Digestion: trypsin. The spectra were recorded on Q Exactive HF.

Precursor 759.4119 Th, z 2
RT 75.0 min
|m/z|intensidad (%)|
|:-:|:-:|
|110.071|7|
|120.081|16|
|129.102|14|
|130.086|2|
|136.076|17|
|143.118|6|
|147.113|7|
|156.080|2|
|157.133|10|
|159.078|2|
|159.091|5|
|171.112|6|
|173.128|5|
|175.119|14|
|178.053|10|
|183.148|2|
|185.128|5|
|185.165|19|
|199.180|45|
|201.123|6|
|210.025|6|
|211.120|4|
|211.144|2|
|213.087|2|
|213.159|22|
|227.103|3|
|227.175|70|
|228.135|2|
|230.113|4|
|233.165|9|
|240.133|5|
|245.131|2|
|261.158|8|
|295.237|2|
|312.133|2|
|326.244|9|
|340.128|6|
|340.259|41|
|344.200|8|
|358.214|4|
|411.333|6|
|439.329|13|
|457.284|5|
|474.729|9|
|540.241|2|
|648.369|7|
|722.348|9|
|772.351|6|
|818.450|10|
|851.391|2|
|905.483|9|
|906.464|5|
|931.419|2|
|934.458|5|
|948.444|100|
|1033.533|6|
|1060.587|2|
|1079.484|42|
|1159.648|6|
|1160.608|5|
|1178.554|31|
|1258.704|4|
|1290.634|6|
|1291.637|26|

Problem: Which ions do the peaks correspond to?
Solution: {"y1 +R": 175.119, "y6": 722.348, "y7 +E": 851.391, "y8 +P": 948.444, "y8 2+": 474.729, "y9 +M": 1079.484, "y9 2+": 540.241, "y10 +V": 1178.554, "y11 +I": 1291.637, "b2 +II": 227.175, "b3 +I": 340.259, "b4 +V": 439.329, "y8-NH3": 931.419, "a2": 199.180, "a4": 411.333, "int(IV-CO)": 185.165, "int(IV)": 213.159, "int(PE)": 227.103, "int(IIV)": 326.244, "int(IVM)": 344.200, "int(IIVM)": 457.284}

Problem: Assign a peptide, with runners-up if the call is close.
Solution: IIIVMPETMSVER
Confidence: very likely, 90%
Also possible: none

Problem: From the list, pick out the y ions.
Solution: y1, y6, y7, y8, y9, y10 and y11.

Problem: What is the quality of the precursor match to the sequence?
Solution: Theory gives m/z 759.4069; the error is then +6.5 ppm.

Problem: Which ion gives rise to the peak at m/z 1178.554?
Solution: At m/z 1178.554 the ion is y10, which denotes the last 10 residues (VMPETMSVER), charge 1+.

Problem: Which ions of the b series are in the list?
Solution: b2, b3 and b4.